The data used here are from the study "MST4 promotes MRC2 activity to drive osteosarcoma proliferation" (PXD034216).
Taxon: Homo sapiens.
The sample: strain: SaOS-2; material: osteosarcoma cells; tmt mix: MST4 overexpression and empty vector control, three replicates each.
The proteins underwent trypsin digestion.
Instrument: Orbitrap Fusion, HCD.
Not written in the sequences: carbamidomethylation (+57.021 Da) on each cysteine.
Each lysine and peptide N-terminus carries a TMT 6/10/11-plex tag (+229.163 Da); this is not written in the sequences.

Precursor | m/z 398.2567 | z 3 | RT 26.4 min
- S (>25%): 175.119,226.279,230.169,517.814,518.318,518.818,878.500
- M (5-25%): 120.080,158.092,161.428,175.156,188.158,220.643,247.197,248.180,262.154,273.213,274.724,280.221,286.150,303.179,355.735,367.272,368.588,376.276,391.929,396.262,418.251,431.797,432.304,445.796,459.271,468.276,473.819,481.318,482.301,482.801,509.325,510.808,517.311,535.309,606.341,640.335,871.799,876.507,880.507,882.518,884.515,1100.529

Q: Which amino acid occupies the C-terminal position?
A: Arginine, symbol R.

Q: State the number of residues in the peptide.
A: 7 residues.

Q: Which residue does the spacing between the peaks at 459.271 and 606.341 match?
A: Here the gap is 147.070, a match for phenylalanine (F) with its residue mass of 147.068.

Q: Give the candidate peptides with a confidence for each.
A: KFGVAGR
ID confidence: firm, 99%

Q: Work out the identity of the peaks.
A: 120.080 immonium F, 158.092 y1-NH3, 175.119 y1, 230.169 cleaved tag, 286.150 y3-NH3, 303.179 y3, 396.262 b3++, 445.796 b4++, 459.271 y5, 481.318 b5++, 606.341 y6

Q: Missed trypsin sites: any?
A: 1 skipped, after K1.

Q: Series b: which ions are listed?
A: b3, b4 and b5.

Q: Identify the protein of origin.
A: DNA fragmentation factor subunit beta (DFFB, O76075), residues 18 to 24.